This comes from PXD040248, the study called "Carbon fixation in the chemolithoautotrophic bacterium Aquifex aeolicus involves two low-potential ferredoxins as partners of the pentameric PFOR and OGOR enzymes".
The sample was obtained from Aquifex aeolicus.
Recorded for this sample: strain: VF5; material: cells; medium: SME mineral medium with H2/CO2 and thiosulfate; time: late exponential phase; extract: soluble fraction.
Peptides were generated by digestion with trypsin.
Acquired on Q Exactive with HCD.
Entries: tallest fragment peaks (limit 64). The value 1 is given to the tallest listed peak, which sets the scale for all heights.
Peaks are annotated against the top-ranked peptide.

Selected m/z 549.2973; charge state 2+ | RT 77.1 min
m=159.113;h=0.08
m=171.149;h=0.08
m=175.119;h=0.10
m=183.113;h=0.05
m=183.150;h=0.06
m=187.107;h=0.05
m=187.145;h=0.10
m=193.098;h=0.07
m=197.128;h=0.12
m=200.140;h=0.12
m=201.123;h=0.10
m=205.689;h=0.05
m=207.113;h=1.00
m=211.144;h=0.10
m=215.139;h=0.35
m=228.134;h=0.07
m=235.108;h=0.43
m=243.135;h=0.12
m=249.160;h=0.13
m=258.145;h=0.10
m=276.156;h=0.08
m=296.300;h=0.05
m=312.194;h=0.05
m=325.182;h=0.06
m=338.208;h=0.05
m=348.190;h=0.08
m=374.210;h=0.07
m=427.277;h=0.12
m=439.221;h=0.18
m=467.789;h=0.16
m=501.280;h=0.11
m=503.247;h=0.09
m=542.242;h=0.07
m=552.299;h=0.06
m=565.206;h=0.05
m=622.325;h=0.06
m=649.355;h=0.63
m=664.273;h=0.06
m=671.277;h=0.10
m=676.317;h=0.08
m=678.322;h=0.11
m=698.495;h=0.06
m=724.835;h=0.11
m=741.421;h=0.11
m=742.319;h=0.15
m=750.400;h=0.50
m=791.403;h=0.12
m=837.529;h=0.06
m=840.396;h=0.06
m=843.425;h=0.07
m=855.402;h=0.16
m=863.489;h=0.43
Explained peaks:
276.156 y(2)
439.221 y(3)
552.299 y(4)
649.355 y(5)
325.182 y(5)^2
750.400 y(6)
863.489 y(7)
235.108 b(2)
348.190 b(3)
258.145 y(2)-H2O
207.113 a(2)
183.150 PL-CO internal
187.145 IT-CO internal
197.128 IT-H2O internal
211.144 PL internal
215.139 IT internal
312.194 ITP internal
374.210 PLY internal
503.247 PLYE internal
Interpretation: AYITPLYEK
Confidence: very strong, 99%
Also possible: none found
Modified residues: none
Chemical formula: C53H80N10O15
Precursor error: -0.4 ppm
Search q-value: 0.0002
Taxon: Aquifex aeolicus
Neutral mass: 1096.580 Da
Stretches of unproven order: A1-Y2, E8-K9